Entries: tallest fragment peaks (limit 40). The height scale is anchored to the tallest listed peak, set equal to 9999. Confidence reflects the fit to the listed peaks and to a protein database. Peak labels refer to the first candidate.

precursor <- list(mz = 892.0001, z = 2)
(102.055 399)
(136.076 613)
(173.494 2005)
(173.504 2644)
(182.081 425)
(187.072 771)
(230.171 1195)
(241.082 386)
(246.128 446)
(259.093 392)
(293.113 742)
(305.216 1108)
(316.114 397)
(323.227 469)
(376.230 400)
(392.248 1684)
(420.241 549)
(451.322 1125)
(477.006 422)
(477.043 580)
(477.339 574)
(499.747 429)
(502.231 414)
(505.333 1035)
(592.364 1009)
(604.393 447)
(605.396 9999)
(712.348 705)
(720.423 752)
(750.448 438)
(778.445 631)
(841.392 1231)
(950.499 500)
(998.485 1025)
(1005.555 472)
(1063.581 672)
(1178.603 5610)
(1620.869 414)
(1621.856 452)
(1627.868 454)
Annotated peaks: 605.396 = y3, 1178.603 = b8, 392.248 = b1, 451.322 = y1, 305.216 = intact tag, 505.333 = b2, 592.364 = b3, 720.423 = y4, 1063.581 = b7, 778.445 = b4, 477.339 = a2, 950.499 = b6, 1005.555 = y7, 750.448 = a4, 502.231 = internal ISWD
Possible identities:
  [TMTpro]-SISWDGLDPGK[TMTpro] [99%]
Calculated mass: 1781.9809 Da | Precursor error: +2.7 ppm | Cleavages seen: 8 of 10 | Measured neutral mass: 1781.986 Da | Termini: one end was not made by the enzyme | Order taken from the database: D5-G6, P9-G10

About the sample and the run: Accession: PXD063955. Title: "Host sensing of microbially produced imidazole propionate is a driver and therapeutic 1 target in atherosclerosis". Material from Mus musculus was analysed. The digestion used trypsin. Spectra were recorded on Orbitrap Fusion using HCD fragmentation.